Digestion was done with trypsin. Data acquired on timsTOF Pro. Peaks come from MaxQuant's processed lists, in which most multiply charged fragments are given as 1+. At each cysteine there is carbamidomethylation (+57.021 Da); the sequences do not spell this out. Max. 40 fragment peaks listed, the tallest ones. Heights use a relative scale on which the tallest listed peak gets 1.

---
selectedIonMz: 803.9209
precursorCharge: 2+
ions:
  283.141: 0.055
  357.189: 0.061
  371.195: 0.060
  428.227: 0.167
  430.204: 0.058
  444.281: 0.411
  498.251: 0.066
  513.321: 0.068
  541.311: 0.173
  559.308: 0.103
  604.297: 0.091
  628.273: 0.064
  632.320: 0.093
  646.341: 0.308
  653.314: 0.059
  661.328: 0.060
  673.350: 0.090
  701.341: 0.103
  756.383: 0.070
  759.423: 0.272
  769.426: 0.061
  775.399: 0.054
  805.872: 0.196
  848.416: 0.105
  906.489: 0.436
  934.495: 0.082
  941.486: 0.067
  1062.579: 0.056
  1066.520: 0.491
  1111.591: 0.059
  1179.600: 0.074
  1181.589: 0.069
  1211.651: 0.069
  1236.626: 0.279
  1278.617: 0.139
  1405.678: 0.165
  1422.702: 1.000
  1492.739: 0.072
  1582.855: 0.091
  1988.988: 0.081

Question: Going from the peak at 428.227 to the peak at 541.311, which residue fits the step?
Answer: Delta = 113.084; match: leucine or isoleucine (L/I) (residue mass 113.084).

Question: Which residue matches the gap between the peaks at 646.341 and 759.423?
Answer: Measured gap 113.082 versus residue mass 113.084: a match to leucine or isoleucine (L/I).

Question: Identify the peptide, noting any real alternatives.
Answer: LAWGLCFLSDPISK (confidence 99%)

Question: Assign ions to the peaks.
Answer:
444.281	y4+
559.308	y5+
646.341	y6+
759.423	y7+
906.489	y8+
1066.520	y9+
1179.600	y10+
1236.626	y11+
1422.702	y12+
428.227	b4+
541.311	b5+
701.341	b6+
848.416	b7+
1405.678	y12-NH3+
673.350	a6+
357.189	int WGL

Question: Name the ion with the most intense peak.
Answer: Ion y12+ is the peak at m/z 1422.702: the last 12 residues (WGLCFLSDPISK), charge 1+.